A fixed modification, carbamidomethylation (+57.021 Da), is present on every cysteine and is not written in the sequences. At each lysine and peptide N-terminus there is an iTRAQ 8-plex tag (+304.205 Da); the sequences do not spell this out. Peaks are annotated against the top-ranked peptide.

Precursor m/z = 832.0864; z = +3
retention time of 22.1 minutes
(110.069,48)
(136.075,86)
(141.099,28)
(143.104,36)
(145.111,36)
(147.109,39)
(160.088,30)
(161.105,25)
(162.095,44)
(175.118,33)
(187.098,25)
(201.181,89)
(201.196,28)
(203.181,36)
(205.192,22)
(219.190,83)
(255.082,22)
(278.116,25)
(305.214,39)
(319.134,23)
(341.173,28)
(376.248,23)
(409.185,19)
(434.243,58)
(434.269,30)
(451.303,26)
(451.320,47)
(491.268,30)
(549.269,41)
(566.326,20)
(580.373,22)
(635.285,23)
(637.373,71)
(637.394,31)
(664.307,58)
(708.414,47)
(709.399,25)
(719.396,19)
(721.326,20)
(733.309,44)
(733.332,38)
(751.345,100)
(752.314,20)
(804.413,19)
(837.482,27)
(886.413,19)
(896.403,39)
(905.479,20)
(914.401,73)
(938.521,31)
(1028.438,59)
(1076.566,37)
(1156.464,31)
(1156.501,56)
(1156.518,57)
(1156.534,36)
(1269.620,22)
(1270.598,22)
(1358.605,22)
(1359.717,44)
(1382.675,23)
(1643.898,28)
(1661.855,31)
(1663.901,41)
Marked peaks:
451.320	y(1)
637.373	y(3)
708.414	y(4)
938.521	y(6)
664.307	b(3)
751.345	b(4)
914.401	b(5)
1028.438	b(6)
1156.501	b(7)
1382.675	b(9)
733.332	b(4)-H2O
896.403	b(5)-H2O
886.413	a(5)
136.075	immonium Y
305.214	whole tag
Peptide: EDDSYNQLLSSTEAGEK [0.99]
Modified residues: only the fixed ones
Formula: C91[13C]14H168N26[15N]2O41
Calculated mass: 2493.2332 Da
Cleavages seen: 10 of 16
Taxon: Arachis hypogaea
Neutral mass: 2493.237 Da
Order not shown by the fragments: E1-D3, T12-E13, G15-E16

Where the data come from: The sample was obtained from Arachis hypogaea. Sample details: run type: fraction series; material: shell; extract: high-pH reversed-phase peptide fraction; itraq channels: mixed treatment conditions. Peptides were produced with trypsin as the protease. The instrument used was TripleTOF 5600.